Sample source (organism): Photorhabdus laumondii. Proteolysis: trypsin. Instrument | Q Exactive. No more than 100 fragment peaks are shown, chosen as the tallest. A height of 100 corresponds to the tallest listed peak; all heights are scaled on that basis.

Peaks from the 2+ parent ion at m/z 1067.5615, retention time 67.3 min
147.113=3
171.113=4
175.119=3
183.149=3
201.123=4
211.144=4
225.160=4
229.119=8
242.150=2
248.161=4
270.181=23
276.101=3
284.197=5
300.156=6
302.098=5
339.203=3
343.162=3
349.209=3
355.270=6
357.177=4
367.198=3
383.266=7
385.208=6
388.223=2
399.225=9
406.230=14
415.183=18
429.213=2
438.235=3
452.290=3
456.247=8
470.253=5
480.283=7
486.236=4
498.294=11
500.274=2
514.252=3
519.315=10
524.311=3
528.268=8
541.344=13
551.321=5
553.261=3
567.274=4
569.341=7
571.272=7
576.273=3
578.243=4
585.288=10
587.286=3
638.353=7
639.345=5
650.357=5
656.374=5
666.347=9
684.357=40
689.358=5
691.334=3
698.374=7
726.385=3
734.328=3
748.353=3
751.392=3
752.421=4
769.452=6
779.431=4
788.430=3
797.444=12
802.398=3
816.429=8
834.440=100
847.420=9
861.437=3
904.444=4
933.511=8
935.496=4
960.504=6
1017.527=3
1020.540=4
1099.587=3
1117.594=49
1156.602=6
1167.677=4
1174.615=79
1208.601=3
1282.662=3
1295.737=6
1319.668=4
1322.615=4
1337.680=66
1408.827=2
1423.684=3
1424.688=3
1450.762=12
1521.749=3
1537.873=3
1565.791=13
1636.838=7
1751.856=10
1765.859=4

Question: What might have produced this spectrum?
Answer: VGILDADIYGPSVPSMLGTTK
Est. probability: 0.99

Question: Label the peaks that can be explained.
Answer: 147.11 -> y(1) +K, 248.16 -> y(2) +T, 349.21 -> y(3) +T, 406.23 -> y(4) +G, 519.32 -> y(5) +L, 650.36 -> y(6) +M, 834.44 -> y(8) +PS, 933.51 -> y(9) +V, 1020.54 -> y(10) +S, 1117.59 -> y(11) +P, 1174.62 -> y(12) +G, 1337.68 -> y(13) +Y, 1450.76 -> y(14) +I, 1565.79 -> y(15) +D, 1636.84 -> y(16) +A, 1751.86 -> y(17) +D, 270.18 -> b(3) +VGI, 383.27 -> b(4) +L, 498.29 -> b(5) +D, 684.36 -> b(7) +AD, 797.44 -> b(8) +I, 960.50 -> b(9) +Y, 1017.53 -> b(10) +G, 388.22 -> y(4)-H2O, 816.43 -> y(8)-H2O, 1099.59 -> y(11)-H2O, 1156.60 -> y(12)-H2O, 1319.67 -> y(13)-H2O, 480.28 -> b(5)-H2O, 551.32 -> b(6)-H2O, 666.35 -> b(7)-H2O, 779.43 -> b(8)-H2O, 1282.66 -> b(13)-H2O, 355.27 -> a(4), 769.45 -> a(8), 171.11 -> int(GI), 201.12 -> int(LD-CO), 229.12 -> int(LD), 284.20 -> int(GIL), 300.16 -> int(LDA), 302.10 -> int(DAD), 399.23 -> int(GILD), 415.18 -> int(LDAD), 429.21 -> int(PSML), 486.24 -> int(PSMLG), 587.29 -> int(PSMLGT)

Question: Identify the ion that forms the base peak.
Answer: The ion observed at m/z 834.440 is y(8). It represents the last 8 residues (PSMLGTTK), charge 1+.

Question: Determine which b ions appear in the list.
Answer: b3, b4, b5, b7, b8, b9 and b10.

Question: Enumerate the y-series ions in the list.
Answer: y1, y2, y3, y4, y5, y6, y8, y9, y10, y11, y12, y13, y14, y15, y16 and y17.